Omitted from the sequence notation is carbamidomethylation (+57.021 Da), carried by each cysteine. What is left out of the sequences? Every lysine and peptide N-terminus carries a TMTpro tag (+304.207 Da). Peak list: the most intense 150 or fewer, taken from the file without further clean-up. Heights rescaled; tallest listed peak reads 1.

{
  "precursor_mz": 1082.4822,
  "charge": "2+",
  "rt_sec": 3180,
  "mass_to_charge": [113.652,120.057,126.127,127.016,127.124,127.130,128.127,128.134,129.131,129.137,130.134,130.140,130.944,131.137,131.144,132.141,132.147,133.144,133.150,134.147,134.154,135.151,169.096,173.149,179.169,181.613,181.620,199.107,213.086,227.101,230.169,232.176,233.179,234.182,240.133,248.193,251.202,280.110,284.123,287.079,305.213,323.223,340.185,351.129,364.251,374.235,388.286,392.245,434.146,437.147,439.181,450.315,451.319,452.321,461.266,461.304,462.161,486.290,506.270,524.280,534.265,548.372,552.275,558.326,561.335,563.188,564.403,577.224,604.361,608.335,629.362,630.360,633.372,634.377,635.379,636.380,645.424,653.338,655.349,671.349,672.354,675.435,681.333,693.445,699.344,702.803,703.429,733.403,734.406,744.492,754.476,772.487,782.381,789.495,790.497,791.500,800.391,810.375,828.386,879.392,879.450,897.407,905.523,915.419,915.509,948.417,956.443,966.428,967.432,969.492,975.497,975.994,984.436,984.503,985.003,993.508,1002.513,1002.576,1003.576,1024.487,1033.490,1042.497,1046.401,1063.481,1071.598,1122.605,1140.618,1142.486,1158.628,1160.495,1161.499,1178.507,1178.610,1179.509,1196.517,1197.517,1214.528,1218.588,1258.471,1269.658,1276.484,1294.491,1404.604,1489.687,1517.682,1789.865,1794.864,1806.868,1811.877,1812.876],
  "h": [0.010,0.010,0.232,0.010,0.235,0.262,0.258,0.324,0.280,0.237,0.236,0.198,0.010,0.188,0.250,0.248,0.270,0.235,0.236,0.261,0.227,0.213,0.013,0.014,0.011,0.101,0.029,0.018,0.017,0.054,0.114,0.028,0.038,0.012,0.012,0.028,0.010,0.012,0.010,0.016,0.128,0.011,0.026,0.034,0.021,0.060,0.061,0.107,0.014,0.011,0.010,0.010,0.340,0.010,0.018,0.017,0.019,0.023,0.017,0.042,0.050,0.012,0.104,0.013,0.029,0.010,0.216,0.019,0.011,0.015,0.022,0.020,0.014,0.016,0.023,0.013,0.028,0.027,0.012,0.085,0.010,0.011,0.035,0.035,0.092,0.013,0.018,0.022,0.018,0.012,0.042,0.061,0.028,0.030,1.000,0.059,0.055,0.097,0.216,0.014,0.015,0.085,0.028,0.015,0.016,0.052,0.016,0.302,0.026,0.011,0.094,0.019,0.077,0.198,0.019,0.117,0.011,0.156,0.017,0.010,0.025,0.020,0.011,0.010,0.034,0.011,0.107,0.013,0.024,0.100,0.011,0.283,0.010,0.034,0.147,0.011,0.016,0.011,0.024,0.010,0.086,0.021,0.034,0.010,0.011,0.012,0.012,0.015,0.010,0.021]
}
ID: SCFES(+79.97)S(+79.97)PDPELK
Assignment confidence: confident, 99%
Formula: C75[13C]14H142N16[15N]4O35P2S; Monoisotopic mass: 2162.9494 Da; Intensity explained: 70%; Bond coverage: 10 of 11; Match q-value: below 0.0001; Protein's organism: Homo sapiens; Precursor neutral mass: 2162.950 Da; Residues the ladder does not order: none
Interpreted peaks:
- 790.50: y4
- 451.32: y1
- 128.13: reporter
- 129.13: reporter
- 132.15: reporter
- 127.13: reporter
- 134.15: reporter
- 128.13: reporter
- 131.14: reporter
- 132.14: reporter
- 129.14: reporter
- 133.15: reporter
- 130.13: reporter
- 133.14: reporter
- 127.12: reporter
- 126.13: reporter
- 134.15: reporter
- 828.39: b4
- 564.40: y2
- 135.15: reporter
- 130.14: reporter
- 131.14: reporter
- 1002.58: y6
- 305.21: tag ion
- 392.25: b1
- 552.28: b2
- 810.38: b4-H2O
- 699.34: b3
- 1276.48: b8-H3PO4
- 671.35: a3
- 897.41: b5-H3PO4
- 772.49: y4-H2O
- 791.50: y4 isotope
- 800.39: a4
- 227.10: int PE
- 534.27: b2-H2O
- 524.28: a2
- 693.45: y3
- 681.33: b3-H2O
- 1071.60: y7-H3PO4
- 905.52: y5
- 340.19: int PEL
- 1033.49: parent-H3PO4 2+
- 364.25: a1
- 199.11: int PE-CO
- 213.09: int PD
- 1003.58: y6 isotope
- 437.15: int CFE
- 675.44: y3-H2O
- 672.35: a3 isotope
- 452.32: y1 isotope
- 439.18: int PDPE

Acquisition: Source organism: Homo sapiens. The proteins had been digested by trypsin. MS instrument: Orbitrap Eclipse | fragmentation: HCD.